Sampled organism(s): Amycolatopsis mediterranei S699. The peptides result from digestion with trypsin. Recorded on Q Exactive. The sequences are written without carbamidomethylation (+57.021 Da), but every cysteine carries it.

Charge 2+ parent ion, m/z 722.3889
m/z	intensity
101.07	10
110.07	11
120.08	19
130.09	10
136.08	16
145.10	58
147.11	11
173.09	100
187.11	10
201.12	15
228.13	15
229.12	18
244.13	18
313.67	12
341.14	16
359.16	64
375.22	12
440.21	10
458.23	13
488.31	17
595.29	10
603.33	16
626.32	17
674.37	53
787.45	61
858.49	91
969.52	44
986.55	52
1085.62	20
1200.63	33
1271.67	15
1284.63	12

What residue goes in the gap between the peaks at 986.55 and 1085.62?
They sit 99.07 apart, and that matches valine (V) (residue mass 99.07).

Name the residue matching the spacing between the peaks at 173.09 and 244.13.
Gap of 71.04 observed, consistent with residue mass 71.04 for alanine (A).

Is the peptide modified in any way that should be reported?
Modifications to report: none.

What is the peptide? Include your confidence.
* TAADVQALADLVEK | secure

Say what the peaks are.
imm Q (101.07), y1-NH3 (130.09), a2 (145.10), y1 (147.11), b2 (173.09), int DL-CO (201.12), int VQ (228.13), int DL (229.12), b3 (244.13), b4-H2O (341.14), b4 (359.16), y3 (375.22), b5-H2O (440.21), b5 (458.23), y4 (488.31), y5 (603.33), y6 (674.37), y7 (787.45), y8 (858.49), y9-NH3 (969.52), y9 (986.55), y10 (1085.62), y11 (1200.63), y12 (1271.67)

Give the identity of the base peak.
Peak at m/z 173.09, assigned b2: the first 2 residues (TA), charge 1+.

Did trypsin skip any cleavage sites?
None present.

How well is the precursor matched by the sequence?
The mass error is +1.1 ppm, as the calculated m/z is 722.3881.

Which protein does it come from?
GntR family transcriptional regulator (RAM_19750, A0A9R0NXG0), residues 126 to 139.